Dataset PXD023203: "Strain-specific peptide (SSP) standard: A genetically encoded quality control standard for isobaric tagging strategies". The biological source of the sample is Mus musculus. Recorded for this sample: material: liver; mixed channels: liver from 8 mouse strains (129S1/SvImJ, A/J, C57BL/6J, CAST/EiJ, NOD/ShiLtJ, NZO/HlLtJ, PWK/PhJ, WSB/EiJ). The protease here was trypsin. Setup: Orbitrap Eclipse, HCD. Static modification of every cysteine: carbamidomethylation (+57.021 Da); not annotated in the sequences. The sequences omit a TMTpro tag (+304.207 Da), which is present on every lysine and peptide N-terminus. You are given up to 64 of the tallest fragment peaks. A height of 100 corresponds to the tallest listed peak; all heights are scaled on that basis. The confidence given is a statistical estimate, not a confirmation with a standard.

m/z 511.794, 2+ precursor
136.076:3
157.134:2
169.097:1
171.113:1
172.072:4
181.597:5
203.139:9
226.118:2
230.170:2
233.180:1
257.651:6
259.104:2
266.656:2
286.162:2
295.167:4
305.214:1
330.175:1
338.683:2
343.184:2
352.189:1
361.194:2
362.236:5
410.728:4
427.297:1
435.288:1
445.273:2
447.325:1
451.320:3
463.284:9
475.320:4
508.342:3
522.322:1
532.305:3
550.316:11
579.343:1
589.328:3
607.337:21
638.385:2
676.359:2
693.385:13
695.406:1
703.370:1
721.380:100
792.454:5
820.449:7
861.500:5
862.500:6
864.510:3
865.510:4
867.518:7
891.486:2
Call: GTSGNVAL
ID confidence: almost certain, 99%
PTMs: only the fixed ones
Intensity explained: 71%
Backbone bonds with an ion: 7 of 7
Protein: Thiol S-methyltransferase TMT1B (Tmt1b, Q9DD20)
Location: 67-74
Taxon: Mus musculus
Residues whose order the peaks leave open: none
Marked peaks:
y2: 203.139
b1: 362.236
b2: 463.284
b3: 550.316
b4: 607.337
b5: 721.380
b6: 820.449
b7: 891.486
b2-H2O: 445.273
b3-H2O: 532.305
b4-H2O: 589.328
b5-H2O: 703.370
a2: 435.288
a3: 522.322
a4: 579.343
a5: 693.385
a6: 792.454
int. VA: 171.113
int. GN: 172.072
int. SGN: 259.104
cleaved tag: 305.214